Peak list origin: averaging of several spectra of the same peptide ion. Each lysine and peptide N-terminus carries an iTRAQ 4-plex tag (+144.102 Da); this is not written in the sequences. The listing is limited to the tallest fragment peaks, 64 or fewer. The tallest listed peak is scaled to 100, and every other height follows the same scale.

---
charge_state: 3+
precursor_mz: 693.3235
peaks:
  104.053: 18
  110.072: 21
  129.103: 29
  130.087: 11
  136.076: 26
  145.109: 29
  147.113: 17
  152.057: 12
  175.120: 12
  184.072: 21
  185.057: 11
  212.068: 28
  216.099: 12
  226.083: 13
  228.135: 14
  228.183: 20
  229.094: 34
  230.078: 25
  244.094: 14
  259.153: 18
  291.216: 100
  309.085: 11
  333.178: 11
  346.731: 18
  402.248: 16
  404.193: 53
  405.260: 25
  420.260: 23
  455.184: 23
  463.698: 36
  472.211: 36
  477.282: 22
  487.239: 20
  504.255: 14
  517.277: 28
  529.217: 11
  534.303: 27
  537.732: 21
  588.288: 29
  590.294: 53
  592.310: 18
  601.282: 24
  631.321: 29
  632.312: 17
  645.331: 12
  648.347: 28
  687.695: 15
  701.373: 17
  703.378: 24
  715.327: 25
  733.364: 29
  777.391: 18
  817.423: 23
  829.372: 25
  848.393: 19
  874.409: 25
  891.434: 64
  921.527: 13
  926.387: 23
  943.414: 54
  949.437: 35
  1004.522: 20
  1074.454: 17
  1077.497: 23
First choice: NNNNNNNMINENNEK (prob. 99%)
Mods: only the fixed ones
Formula: C75[13C]6H132N28[15N]2O32S
Monoisotopic mass: 2076.9487 Da
Explained intensity: 40%
Ions assigned:
104.053	imm. M
145.109	whole tag
259.153	b1
291.216	y1
402.248	y2-H2O
420.260	y2
487.239	b3
517.277	y3-NH3
534.303	y3
601.282	b4
631.321	y4-NH3
648.347	y4
715.327	b5
777.391	y5
829.372	b6
874.409	y6-NH3
891.434	y6
926.387	b7-NH3
943.414	b7
1004.522	y7
1074.454	b8

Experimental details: The sample derives from Plasmodium falciparum. The fragmentation method was HCD.